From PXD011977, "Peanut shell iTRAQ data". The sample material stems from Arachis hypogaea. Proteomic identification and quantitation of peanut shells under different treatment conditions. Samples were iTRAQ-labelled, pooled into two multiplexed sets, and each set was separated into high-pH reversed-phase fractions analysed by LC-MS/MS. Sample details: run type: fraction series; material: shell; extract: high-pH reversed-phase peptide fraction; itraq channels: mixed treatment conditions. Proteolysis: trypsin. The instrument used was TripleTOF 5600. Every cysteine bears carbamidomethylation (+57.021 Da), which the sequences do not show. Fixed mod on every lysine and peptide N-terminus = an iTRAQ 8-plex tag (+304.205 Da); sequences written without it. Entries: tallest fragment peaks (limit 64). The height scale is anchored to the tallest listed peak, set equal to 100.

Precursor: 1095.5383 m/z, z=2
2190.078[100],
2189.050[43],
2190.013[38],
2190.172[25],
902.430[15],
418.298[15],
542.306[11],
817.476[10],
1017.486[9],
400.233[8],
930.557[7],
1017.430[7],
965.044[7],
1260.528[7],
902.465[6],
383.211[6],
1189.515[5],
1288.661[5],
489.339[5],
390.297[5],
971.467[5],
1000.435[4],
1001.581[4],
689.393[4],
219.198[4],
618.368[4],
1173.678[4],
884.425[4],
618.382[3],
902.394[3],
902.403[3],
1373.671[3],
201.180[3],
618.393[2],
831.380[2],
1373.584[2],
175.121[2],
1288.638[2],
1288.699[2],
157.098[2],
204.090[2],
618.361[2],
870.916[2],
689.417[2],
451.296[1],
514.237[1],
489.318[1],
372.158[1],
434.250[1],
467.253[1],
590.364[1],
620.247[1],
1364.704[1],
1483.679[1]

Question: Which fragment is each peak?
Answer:
- y1+ +R, 175.121
- y3+ +PQ, 400.233
- y5+ +AA, 542.306
- y8+ +SSD, 831.380
- y9+ +A, 902.430
- y12+ +GDN[Deamidated], 1189.515
- y13+ +A, 1260.528
- b1+ +I, 418.298
- b2+ +A, 489.339
- b3+ +E, 618.382
- b4+ +A, 689.417
- b5+ +Q, 817.476
- b6+ +I, 930.557
- b7+ +A, 1001.581
- b10+ +GDN[Deamidated], 1288.661
- y3-NH3+, 383.211
- y9-H2O+, 884.425
- y10-NH3+, 1000.435
- y15-H2O+, 1483.679
- a1+, 390.297

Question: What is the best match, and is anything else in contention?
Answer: IAEAQIAGDN[Deamidated]ASSDAAPQR
ID confidence: 99%

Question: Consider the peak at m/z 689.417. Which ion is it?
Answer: m/z 689.417 is labelled b4+, which refers to the first 4 residues (IAEA), charge 1+.

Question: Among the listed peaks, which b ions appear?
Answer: b1, b2, b3, b4, b5, b6, b7 and b10.